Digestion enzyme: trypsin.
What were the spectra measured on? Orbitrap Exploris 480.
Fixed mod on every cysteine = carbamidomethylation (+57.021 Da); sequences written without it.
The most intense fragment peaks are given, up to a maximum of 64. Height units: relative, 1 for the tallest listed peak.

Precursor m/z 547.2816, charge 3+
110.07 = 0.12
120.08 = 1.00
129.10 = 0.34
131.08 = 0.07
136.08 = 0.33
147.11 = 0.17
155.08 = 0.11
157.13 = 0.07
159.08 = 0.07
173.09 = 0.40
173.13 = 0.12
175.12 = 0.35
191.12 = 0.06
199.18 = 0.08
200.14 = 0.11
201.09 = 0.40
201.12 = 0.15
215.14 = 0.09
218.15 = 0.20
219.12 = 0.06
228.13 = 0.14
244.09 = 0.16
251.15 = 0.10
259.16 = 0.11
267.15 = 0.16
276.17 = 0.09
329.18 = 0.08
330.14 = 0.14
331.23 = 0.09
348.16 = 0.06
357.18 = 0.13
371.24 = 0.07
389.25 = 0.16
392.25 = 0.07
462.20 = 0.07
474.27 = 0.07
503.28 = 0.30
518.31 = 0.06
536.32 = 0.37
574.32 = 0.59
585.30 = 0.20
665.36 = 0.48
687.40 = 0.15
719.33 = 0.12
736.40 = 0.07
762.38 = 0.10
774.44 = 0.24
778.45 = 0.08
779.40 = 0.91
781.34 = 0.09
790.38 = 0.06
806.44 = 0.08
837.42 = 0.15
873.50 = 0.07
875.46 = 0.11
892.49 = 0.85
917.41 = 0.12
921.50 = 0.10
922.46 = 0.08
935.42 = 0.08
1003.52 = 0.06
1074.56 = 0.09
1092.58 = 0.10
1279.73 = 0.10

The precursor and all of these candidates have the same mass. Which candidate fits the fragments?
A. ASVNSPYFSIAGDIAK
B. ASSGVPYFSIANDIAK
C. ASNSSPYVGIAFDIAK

Selected: A, ASVNSPYFSIAGDIAK.

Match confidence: 0.99
What each peak is:
147.11  y1
218.15  y2
331.23  y3
503.28  y5
574.32  y6
687.40  y7
774.44  y8
921.50  y9
159.08  b2
719.33  b7
129.10  y1-H2O
200.14  y2-H2O
201.12  y2-NH3
935.42  b9-H2O
131.08  a2
244.09  int. AGD
329.18  int. SIAG
330.14  int. SPY-H2O
348.16  int. SPY
357.18  int. IAGD
462.20  int. NSPY
120.08  immonium F
136.08  immonium Y